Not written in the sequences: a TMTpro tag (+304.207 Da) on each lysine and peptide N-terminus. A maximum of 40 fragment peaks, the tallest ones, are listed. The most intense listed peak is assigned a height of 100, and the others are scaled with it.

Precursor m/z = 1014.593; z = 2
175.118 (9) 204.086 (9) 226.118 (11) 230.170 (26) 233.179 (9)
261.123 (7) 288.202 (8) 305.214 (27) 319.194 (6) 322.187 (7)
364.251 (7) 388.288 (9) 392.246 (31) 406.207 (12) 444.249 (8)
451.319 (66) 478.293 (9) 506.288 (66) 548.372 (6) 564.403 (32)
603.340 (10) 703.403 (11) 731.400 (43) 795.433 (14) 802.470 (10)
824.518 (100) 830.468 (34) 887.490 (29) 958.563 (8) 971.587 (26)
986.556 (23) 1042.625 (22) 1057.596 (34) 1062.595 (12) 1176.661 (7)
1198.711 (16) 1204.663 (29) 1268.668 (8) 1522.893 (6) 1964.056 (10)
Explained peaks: 451.319 is y1 +K, 564.403 is y2 +I, 824.518 is y4 +PY, 971.587 is y5 +F, 1042.625 is y6 +A, 1198.711 is y8 +GV, 1522.893 is y11 +PQV, 392.246 is b1 +S, 506.288 is b2 +N, 603.340 is b3 +P, 731.400 is b4 +Q, 830.468 is b5 +V, 887.490 is b6 +G, 986.556 is b7 +V, 1057.596 is b8 +A, 1204.663 is b9 +F, 364.251 is a1, 478.293 is a2, 703.403 is a4, 802.470 is a5, 958.563 is a7, 1176.661 is a9, 226.118 is internal PQ, 261.123 is internal PY, 305.214 is cleaved tag
Candidate: SNPQVGVAFPYIK
Match probability: 0.99
Mods: only the fixed ones | Explained intensity: 81% | Bond coverage: 11 of 12 | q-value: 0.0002 | From protein: X-ray repair cross-complementing protein 5 (Xrcc5, P27641) | Residues whose order the peaks leave open: P10-Y11

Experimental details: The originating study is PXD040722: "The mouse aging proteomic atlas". Sample from Mus musculus. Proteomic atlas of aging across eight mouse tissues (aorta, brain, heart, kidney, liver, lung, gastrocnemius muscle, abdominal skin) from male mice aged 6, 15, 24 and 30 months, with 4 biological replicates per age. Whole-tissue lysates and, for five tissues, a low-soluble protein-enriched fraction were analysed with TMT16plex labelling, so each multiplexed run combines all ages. Recorded for this sample: strain: C57BL/6J; genotype: wild type; mixed in run: ages 6, 15, 24 and 30 months. Proteins were cut into peptides with trypsin. Which instrument? Orbitrap Fusion Lumos.